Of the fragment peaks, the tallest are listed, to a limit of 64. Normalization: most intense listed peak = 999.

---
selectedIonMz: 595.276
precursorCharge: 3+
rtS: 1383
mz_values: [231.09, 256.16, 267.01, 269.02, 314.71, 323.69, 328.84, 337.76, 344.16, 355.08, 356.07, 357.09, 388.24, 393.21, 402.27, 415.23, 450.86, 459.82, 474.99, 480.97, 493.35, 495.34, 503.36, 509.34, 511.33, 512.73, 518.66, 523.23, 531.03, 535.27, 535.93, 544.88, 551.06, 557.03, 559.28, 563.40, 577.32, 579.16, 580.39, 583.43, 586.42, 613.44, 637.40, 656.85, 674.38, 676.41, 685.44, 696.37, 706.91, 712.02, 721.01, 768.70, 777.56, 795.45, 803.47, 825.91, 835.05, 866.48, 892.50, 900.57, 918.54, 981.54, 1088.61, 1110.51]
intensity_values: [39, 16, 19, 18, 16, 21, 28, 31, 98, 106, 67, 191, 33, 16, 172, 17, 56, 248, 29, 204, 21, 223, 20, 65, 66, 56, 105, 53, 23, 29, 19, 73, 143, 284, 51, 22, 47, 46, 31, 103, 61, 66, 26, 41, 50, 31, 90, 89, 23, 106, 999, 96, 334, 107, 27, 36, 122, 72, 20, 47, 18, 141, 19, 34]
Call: [+229.1629]-HGSYEDAVHSGALN[-17.0265]D - 75%; else something unlisted - 25%
Measured neutral mass: 1782.806 Da
Annotation: 231.09 -> y2, 337.76 -> b4^2+, 344.16 -> y3, 402.27 -> b5^2+, 415.23 -> y4, 459.82 -> b6^2+, 480.97 -> b12^3+, 493.35 -> b3-H2O, 495.34 -> b7^2+, 511.33 -> b3, 518.66 -> b13^3+, 544.88 -> b8^2+, 551.06 -> b14^3+, 559.28 -> y6, 613.44 -> b9^2+, 637.40 -> y12^2+, 656.85 -> b10^2+, 674.38 -> b4, 676.41 -> b11-H2O^2+, 685.44 -> b11^2+, 696.37 -> y7, 712.02 -> b12-H2O^2+, 721.01 -> b12^2+, 768.70 -> b13-H2O^2+, 777.56 -> b13^2+, 795.45 -> y8, 803.47 -> b5, 825.91 -> b14^2+, 866.48 -> y9, 918.54 -> b6, 981.54 -> y10, 1088.61 -> b8, 1110.51 -> y11

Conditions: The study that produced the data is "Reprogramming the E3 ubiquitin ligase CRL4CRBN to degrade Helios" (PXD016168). The sample comes from Homo sapiens. The sample: run type: fraction series; strain: Jurkat; material: cells; health: T-cell acute lymphoblastic leukemia cell line; time: 4 hours; tmt channels: vehicle (DMSO) x3, ALV1 1 µM, ALV2 1 µM; fraction: 14. Protease: trypsin. Peptides were fragmented with CID and the spectra were recorded on Orbitrap Fusion Lumos. Expect fragment mass errors of up to 0.5 m/z.